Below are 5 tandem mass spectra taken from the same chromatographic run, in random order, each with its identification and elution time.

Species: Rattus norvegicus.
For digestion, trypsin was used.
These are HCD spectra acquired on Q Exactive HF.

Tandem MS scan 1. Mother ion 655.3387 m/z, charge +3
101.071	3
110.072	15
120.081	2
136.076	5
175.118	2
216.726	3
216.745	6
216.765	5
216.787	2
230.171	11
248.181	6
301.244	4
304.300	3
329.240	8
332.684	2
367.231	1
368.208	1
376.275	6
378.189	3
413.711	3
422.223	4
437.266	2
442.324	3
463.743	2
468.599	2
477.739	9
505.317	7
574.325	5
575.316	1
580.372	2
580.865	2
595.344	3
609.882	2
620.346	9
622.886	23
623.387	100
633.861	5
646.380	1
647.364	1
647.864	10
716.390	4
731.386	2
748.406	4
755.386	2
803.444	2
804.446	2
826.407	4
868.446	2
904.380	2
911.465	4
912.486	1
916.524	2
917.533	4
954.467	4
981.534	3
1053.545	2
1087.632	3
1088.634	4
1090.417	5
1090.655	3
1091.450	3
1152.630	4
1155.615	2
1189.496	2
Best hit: (tmt)-HIDC(cam)AQVYQN(deam)EK(tmt)
Posterior probability: 99%
Peak identities:
101.071	3 = immonium Q
110.072	15 = immonium H
120.081	2 = unassigned
136.076	5 = immonium Y
175.118	2 = unassigned
216.726	3 = unassigned
216.745	6 = unassigned
216.765	5 = unassigned
216.787	2 = unassigned
230.171	11 = tag ion
248.181	6 = unassigned
301.244	4 = unassigned
304.300	3 = unassigned
329.240	8 = unassigned
332.684	2 = unassigned
367.231	1 = b1
368.208	1 = unassigned
376.275	6 = y1
378.189	3 = b4++
413.711	3 = b5++
422.223	4 = unassigned
437.266	2 = unassigned
442.324	3 = unassigned
463.743	2 = unassigned
468.599	2 = unassigned
477.739	9 = b6++
505.317	7 = y2
574.325	5 = unassigned
575.316	1 = unassigned
580.372	2 = unassigned
580.865	2 = unassigned
595.344	3 = b3
609.882	2 = unassigned
620.346	9 = y3
622.886	23 = unassigned
623.387	100 = unassigned
633.861	5 = unassigned
646.380	1 = unassigned
647.364	1 = unassigned
647.864	10 = unassigned
716.390	4 = unassigned
731.386	2 = y4-NH3
748.406	4 = y4
755.386	2 = unassigned
803.444	2 = unassigned
804.446	2 = unassigned
826.407	4 = b5
868.446	2 = unassigned
904.380	2 = unassigned
911.465	4 = y5
912.486	1 = unassigned
916.524	2 = unassigned
917.533	4 = unassigned
954.467	4 = b6
981.534	3 = unassigned
1053.545	2 = b7
1087.632	3 = unassigned
1088.634	4 = unassigned
1090.417	5 = unassigned
1090.655	3 = unassigned
1091.450	3 = unassigned
1152.630	4 = unassigned
1155.615	2 = unassigned
1189.496	2 = unassigned
Eluted at 23.3 min

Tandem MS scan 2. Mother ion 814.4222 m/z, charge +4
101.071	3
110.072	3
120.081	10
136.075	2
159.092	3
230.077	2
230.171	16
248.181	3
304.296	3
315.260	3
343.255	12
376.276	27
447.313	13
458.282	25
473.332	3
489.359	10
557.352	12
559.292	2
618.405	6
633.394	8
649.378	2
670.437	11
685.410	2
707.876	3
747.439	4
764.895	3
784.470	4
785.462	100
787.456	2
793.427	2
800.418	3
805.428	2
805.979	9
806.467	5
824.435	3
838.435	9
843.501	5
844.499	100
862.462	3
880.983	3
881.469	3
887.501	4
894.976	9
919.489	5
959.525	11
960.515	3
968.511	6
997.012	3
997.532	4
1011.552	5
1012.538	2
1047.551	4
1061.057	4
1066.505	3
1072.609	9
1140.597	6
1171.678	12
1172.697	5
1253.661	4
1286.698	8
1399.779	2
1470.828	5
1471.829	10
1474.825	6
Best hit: (tmt)-SGAFGHLFRPDNFIFGQSGAGN(deam)NWAK(tmt)
Posterior probability: 95%
Peak identities:
101.071	3 = immonium Q
110.072	3 = immonium H
120.081	10 = immonium F
136.075	2 = unassigned
159.092	3 = immonium W
230.077	2 = unassigned
230.171	16 = tag ion
248.181	3 = unassigned
304.296	3 = unassigned
315.260	3 = unassigned
343.255	12 = unassigned
376.276	27 = y1
447.313	13 = y2
458.282	25 = unassigned
473.332	3 = unassigned
489.359	10 = unassigned
557.352	12 = unassigned
559.292	2 = b13+++
618.405	6 = unassigned
633.394	8 = y3
649.378	2 = unassigned
670.437	11 = unassigned
685.410	2 = unassigned
707.876	3 = b11++
747.439	4 = y4
764.895	3 = b12++
784.470	4 = unassigned
785.462	100 = unassigned
787.456	2 = unassigned
793.427	2 = unassigned
800.418	3 = unassigned
805.428	2 = unassigned
805.979	9 = unassigned
806.467	5 = unassigned
824.435	3 = unassigned
838.435	9 = b13++
843.501	5 = unassigned
844.499	100 = unassigned
862.462	3 = y5
880.983	3 = unassigned
881.469	3 = unassigned
887.501	4 = unassigned
894.976	9 = b14++
919.489	5 = y6
959.525	11 = unassigned
960.515	3 = unassigned
968.511	6 = b15++
997.012	3 = b16++
997.532	4 = unassigned
1011.552	5 = unassigned
1012.538	2 = unassigned
1047.551	4 = y8
1061.057	4 = b17++
1066.505	3 = unassigned
1072.609	9 = unassigned
1140.597	6 = unassigned
1171.678	12 = unassigned
1172.697	5 = unassigned
1253.661	4 = unassigned
1286.698	8 = unassigned
1399.779	2 = unassigned
1470.828	5 = unassigned
1471.829	10 = unassigned
1474.825	6 = unassigned
Eluted at 48.0 min

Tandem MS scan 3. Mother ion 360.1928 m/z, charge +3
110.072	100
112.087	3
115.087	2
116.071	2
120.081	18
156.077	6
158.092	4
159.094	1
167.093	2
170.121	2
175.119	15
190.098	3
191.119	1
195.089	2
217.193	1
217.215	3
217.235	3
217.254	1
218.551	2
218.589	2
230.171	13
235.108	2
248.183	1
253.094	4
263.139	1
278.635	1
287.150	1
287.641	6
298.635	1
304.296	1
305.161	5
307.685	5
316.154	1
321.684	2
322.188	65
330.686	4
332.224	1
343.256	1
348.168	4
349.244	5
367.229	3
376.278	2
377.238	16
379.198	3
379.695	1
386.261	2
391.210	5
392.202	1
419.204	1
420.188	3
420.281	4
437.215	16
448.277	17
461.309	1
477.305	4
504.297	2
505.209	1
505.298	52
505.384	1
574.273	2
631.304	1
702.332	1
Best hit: (tmt)-FAGHN(deam)FR
Posterior probability: 99%
Peak identities:
110.072	100 = immonium H
112.087	3 = immonium R-NH3
115.087	2 = unassigned
116.071	2 = unassigned
120.081	18 = immonium F
156.077	6 = unassigned
158.092	4 = y1-NH3
159.094	1 = y1-NH3 iso1
167.093	2 = internal-GH-CO
170.121	2 = unassigned
175.119	15 = y1
190.098	3 = unassigned
191.119	1 = unassigned
195.089	2 = internal-GH
217.193	1 = unassigned
217.215	3 = unassigned
217.235	3 = unassigned
217.254	1 = unassigned
218.551	2 = unassigned
218.589	2 = unassigned
230.171	13 = tag ion
235.108	2 = unassigned
248.183	1 = unassigned
253.094	4 = internal-HN(deam)
263.139	1 = unassigned
278.635	1 = unassigned
287.150	1 = unassigned
287.641	6 = y4++
298.635	1 = unassigned
304.296	1 = unassigned
305.161	5 = y2-NH3
307.685	5 = unassigned
316.154	1 = y5++
321.684	2 = b4++
322.188	65 = y2
330.686	4 = unassigned
332.224	1 = unassigned
343.256	1 = unassigned
348.168	4 = unassigned
349.244	5 = a1
367.229	3 = unassigned
376.278	2 = unassigned
377.238	16 = b1
379.198	3 = b5++
379.695	1 = unassigned
386.261	2 = unassigned
391.210	5 = unassigned
392.202	1 = unassigned
419.204	1 = y3-H2O
420.188	3 = y3-NH3
420.281	4 = a2
437.215	16 = y3
448.277	17 = b2
461.309	1 = unassigned
477.305	4 = a3
504.297	2 = unassigned
505.209	1 = unassigned
505.298	52 = b3
505.384	1 = unassigned
574.273	2 = y4
631.304	1 = unassigned
702.332	1 = y6
Eluted at 22.4 min

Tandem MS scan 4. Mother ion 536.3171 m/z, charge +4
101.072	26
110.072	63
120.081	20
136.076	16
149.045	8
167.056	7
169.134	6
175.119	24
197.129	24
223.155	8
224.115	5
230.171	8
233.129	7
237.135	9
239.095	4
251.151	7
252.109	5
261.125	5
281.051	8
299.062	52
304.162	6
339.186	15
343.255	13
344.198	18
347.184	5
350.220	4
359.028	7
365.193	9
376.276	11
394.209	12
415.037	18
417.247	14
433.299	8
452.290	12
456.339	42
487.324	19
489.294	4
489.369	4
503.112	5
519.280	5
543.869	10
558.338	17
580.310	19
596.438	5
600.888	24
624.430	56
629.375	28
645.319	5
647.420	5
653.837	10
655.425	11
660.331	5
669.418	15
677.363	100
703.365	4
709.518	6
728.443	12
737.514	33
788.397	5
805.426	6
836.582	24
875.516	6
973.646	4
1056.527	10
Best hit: (tmt)-LLPAIVHINHQPYLER
Posterior probability: 99%
Peak identities:
101.072	26 = immonium Q
110.072	63 = immonium H
120.081	20 = unassigned
136.076	16 = immonium Y
149.045	8 = unassigned
167.056	7 = unassigned
169.134	6 = unassigned
175.119	24 = y1
197.129	24 = unassigned
223.155	8 = internal-HI-CO
224.115	5 = internal-NH-CO
230.171	8 = tag ion
233.129	7 = internal-PY-CO
237.135	9 = internal-VH
239.095	4 = unassigned
251.151	7 = internal-HI
252.109	5 = internal-NH
261.125	5 = internal-PY
281.051	8 = unassigned
299.062	52 = unassigned
304.162	6 = y2
339.186	15 = y5++
343.255	13 = b1
344.198	18 = unassigned
347.184	5 = unassigned
350.220	4 = internal-IVH
359.028	7 = unassigned
365.193	9 = internal-HIN
376.276	11 = unassigned
394.209	12 = y6-H2O++
415.037	18 = unassigned
417.247	14 = y3
433.299	8 = unassigned
452.290	12 = unassigned
456.339	42 = b2
487.324	19 = b7++
489.294	4 = unassigned
489.369	4 = unassigned
503.112	5 = unassigned
519.280	5 = unassigned
543.869	10 = b8++
558.338	17 = unassigned
580.310	19 = y4
596.438	5 = a4
600.888	24 = b9++
624.430	56 = b4
629.375	28 = unassigned
645.319	5 = y10-NH3++
647.420	5 = unassigned
653.837	10 = y10++
655.425	11 = unassigned
660.331	5 = y5-NH3
669.418	15 = b10++
677.363	100 = y5
703.365	4 = y11++
709.518	6 = a5
728.443	12 = unassigned
737.514	33 = b5
788.397	5 = y6-NH3
805.426	6 = y6
836.582	24 = b6
875.516	6 = unassigned
973.646	4 = b7
1056.527	10 = y8
Eluted at 44.4 min

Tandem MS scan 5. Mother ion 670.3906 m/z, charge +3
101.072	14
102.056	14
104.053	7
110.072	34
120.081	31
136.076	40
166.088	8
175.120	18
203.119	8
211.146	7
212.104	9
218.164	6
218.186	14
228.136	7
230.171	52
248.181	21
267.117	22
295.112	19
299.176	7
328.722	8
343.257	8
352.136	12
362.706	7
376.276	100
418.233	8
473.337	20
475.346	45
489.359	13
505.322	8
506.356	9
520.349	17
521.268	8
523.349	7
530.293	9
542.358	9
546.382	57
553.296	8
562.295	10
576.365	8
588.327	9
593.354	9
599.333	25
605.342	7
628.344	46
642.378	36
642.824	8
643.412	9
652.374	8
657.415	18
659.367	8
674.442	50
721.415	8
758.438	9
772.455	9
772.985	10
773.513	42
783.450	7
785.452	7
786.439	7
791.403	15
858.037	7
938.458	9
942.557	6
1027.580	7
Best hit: M(ox)FGIDK(tmt)DAIVQAVK(tmt)
Posterior probability: 99%
Peak identities:
101.072	14 = immonium Q
102.056	14 = unassigned
104.053	7 = immonium M
110.072	34 = unassigned
120.081	31 = immonium F
136.076	40 = unassigned
166.088	8 = unassigned
175.120	18 = unassigned
203.119	8 = unassigned
211.146	7 = unassigned
212.104	9 = unassigned
218.164	6 = unassigned
218.186	14 = unassigned
228.136	7 = internal-VQ
230.171	52 = tag ion
248.181	21 = unassigned
267.117	22 = a2
295.112	19 = b2
299.176	7 = internal-VQA
328.722	8 = unassigned
343.257	8 = unassigned
352.136	12 = b3
362.706	7 = unassigned
376.276	100 = y1
418.233	8 = unassigned
473.337	20 = unassigned
475.346	45 = y2
489.359	13 = unassigned
505.322	8 = unassigned
506.356	9 = unassigned
520.349	17 = unassigned
521.268	8 = unassigned
523.349	7 = unassigned
530.293	9 = unassigned
542.358	9 = unassigned
546.382	57 = y3
553.296	8 = unassigned
562.295	10 = b8++
576.365	8 = unassigned
588.327	9 = unassigned
593.354	9 = unassigned
599.333	25 = unassigned
605.342	7 = unassigned
628.344	46 = unassigned
642.378	36 = unassigned
642.824	8 = unassigned
643.412	9 = unassigned
652.374	8 = unassigned
657.415	18 = y4-NH3
659.367	8 = b10-H2O++
674.442	50 = y4
721.415	8 = unassigned
758.438	9 = unassigned
772.455	9 = unassigned
772.985	10 = y10++
773.513	42 = y5
783.450	7 = unassigned
785.452	7 = unassigned
786.439	7 = unassigned
791.403	15 = unassigned
858.037	7 = y12++
938.458	9 = unassigned
942.557	6 = unassigned
1027.580	7 = unassigned
Eluted at 45.6 min